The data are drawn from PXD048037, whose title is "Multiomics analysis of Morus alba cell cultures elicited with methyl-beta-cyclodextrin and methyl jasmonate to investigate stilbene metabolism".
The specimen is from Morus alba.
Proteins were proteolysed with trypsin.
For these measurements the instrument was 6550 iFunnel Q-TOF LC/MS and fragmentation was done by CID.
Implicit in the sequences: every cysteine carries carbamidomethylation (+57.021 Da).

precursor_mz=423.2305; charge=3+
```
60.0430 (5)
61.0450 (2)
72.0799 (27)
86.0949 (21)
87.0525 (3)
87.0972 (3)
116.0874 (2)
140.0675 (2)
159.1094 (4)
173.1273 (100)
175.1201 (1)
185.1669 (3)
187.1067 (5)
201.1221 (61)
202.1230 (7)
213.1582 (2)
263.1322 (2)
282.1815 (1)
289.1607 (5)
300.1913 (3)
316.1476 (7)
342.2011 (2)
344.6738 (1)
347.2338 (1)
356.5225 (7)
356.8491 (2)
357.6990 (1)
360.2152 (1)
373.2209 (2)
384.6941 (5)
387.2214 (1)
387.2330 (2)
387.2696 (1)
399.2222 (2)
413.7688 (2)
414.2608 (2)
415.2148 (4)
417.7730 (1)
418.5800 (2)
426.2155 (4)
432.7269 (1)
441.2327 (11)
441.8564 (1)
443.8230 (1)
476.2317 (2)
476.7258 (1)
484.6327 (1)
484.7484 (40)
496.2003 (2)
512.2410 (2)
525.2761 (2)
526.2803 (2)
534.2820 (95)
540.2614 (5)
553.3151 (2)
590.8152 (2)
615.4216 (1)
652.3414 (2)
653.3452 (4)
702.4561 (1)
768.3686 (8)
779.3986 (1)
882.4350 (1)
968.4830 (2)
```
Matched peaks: imm(S) = 60.04 | imm(V) = 72.08 | imm(L/I) = 86.09 | imm(L/I) isotope = 87.10 | a2 = 173.13 | y1 = 175.12 | int VS = 187.11 | b2 = 201.12 | b2 isotope = 202.12 | int LV = 213.16 | b3-H2O = 282.18 | y2 = 289.16 | b3 = 300.19 | int SLD = 316.15 | int LDL = 342.20 | y9+++ = 356.52 | y6++ = 384.69 | b4 = 387.22 | int VSLD = 415.21 | y3 = 426.22 | y7++ = 441.23 | y8-NH3++ = 476.23 | y8++ = 484.75 | y9-H2O++ = 525.28 | y9++ = 534.28 | y4 = 540.26 | y10++ = 590.82 | y5 = 653.35 | y6 = 768.37 | y8 = 968.48
Best hit: SLVSLDLNHNR
Confidence: 0.99
Mods: none; Calculated monoisotopic mass: 1266.6680 Da; Matched intensity: 88%; Source protein: Polygalacturonase inhibitor (L484_028058, W9SID6); Order not fixed by the main ion series: none